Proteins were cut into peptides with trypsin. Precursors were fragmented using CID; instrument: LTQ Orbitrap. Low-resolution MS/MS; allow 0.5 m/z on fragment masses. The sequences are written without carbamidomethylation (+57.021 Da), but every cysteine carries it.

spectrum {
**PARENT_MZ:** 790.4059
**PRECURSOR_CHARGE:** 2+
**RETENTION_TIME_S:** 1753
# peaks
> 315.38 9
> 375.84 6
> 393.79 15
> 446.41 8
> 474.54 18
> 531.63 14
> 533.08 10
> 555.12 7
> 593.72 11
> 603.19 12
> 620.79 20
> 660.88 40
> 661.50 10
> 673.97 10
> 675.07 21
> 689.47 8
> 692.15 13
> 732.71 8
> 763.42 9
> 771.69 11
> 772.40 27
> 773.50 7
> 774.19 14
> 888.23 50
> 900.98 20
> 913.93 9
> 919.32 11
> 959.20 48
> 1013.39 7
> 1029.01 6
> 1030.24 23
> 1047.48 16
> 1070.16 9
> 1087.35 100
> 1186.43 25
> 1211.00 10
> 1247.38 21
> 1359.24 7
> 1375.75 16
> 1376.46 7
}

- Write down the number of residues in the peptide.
  It has 15 residues.

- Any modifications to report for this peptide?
  No.

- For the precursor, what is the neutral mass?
  Using (m/z − 1.00728) × 2, the mass is 1578.797 Da.

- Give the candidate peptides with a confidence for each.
  ETYVGAANIQSLEGK
Reliability: 0.99

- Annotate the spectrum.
  - b3-H2O, 375.84
- b3, 393.79
- y5, 533.08
- y12²⁺, 593.72
- b6-H2O, 603.19
- y6, 660.88
- b7-H2O, 673.97
- y13²⁺ or b7-NH3, 675.07
- b7, 692.15
- y7, 774.19
- y8, 888.23
- b9, 919.32
- y9, 959.20
- y10-NH3, 1013.39
- y10 or b10-NH3, 1030.24
- b10, 1047.48
- y11, 1087.35
- y12, 1186.43
- b12, 1247.38
- b13-NH3, 1359.24
- b13, 1376.46